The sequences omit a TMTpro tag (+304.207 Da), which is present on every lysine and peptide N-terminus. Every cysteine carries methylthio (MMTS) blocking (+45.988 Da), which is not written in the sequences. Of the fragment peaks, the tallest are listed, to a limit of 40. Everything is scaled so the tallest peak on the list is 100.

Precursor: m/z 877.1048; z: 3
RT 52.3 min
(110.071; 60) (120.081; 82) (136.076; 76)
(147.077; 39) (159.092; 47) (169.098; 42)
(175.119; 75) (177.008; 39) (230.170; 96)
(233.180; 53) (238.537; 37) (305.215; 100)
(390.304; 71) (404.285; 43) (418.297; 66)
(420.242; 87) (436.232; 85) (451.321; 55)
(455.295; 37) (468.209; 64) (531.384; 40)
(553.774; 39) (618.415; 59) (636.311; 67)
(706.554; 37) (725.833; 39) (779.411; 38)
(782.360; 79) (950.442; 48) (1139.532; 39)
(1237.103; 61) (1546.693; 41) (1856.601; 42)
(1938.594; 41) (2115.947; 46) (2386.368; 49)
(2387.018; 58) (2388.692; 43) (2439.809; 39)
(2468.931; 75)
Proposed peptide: LISLGYDVENDRQGEAEFNR (confidence 90%)
Chemical formula: C107[13C]7H178N30[15N]2O39 | Share of listed intensity explained: 42% | Cleavages seen: 9 of 19 | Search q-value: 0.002 | Taxon: Homo sapiens | Observed mass: 2628.293 Da | Termini: one end was not made by the enzyme | Order not shown by the fragments: L4-D7, V8-D11, Q13-E15, A16-E17, F18-N19
Peak identities:
- y1 +R, 175.119
- y3 +FN, 436.232
- y5 +AE, 636.311
- y8 +QGE, 950.442
- y9++ +R, 553.774
- y13++, 782.360
- b1 +L, 418.297
- b2 +I, 531.384
- b3 +S, 618.415
- y13-NH3, 1546.693
- a1, 390.304
- imm. F, 120.081
- imm. Y, 136.076
- tag ion, 305.215

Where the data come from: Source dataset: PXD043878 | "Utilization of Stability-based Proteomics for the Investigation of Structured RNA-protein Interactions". The sample is from Homo sapiens. Recorded for this sample: strain: LNCaP; material: nuclear lysate. Proteins were digested with trypsin. Instrument = Orbitrap Exploris 480; fragmentation = HCD.